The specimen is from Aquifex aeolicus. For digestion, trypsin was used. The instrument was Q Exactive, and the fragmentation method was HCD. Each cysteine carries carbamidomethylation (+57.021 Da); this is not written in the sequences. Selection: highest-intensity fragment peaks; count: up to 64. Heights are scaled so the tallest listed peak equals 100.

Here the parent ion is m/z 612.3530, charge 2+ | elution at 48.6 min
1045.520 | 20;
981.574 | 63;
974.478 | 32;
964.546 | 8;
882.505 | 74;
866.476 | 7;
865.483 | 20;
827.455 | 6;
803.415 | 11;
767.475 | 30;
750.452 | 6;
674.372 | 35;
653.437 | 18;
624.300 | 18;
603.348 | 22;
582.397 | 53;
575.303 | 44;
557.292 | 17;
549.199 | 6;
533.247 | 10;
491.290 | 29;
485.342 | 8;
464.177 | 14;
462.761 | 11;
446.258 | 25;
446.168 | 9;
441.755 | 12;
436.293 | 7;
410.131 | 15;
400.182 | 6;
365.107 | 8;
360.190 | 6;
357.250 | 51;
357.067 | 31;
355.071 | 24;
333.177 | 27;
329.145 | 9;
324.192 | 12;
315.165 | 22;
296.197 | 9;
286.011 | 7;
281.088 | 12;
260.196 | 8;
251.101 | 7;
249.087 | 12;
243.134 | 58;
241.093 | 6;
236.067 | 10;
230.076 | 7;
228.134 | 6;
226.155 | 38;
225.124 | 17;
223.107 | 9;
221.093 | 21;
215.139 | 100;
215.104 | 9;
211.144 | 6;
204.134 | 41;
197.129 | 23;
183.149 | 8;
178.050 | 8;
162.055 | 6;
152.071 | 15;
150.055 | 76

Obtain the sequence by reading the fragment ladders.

The precursor has m/z 612.3530 and charge 2+, which gives a neutral mass of 1222.691 Da.

The y ions, taken from the C-terminus, build up from water plus a proton (19.018):
y2 260.196: +241.178 = a gap that fits K + L/I (order open)
y3 357.250: +97.054 = P
y4 485.342: +128.092 = K
y5 582.397: +97.055 = P
y6 653.437: +71.040 = A
y7 767.475: +114.038 = N
y8 882.505: +115.030 = D
y9 981.574: +99.069 = V
From: last y ion; to: whole peptide (MH+); difference: 242.12 = a gap that fits E + L/I, or K + N (order open)

What the steps support is [gap 242.12]VDNAPKP[gap 241.178]; they leave the rest open.

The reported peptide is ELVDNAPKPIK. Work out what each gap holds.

The gap of 242.12 is EL, calculated 242.127.
The gap of 241.178 is IK, calculated 241.179.
The peptide's calculated mass is 1222.692 Da.

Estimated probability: 99%
Ions assigned: 260.196 is y2; 357.250 is y3; 485.342 is y4; 582.397 is y5; 653.437 is y6; 767.475 is y7; 882.505 is y8; 441.755 is y8^2+; 981.574 is y9; 491.290 is y9^2+; 243.134 is b2; 750.452 is y7-NH3; 865.483 is y8-NH3; 964.546 is y9-NH3; 225.124 is b2-H2O; 324.192 is b3-H2O; 624.300 is b6-H2O; 215.139 is a2; 603.348 is precursor-H2O^2+; 183.149 is int(PI-CO); 211.144 is int(PI); 215.104 is int(VD); 226.155 is int(PK); 230.076 is int(DN); 329.145 is int(VDN); 400.182 is int(VDNA); 436.293 is int(PKPI)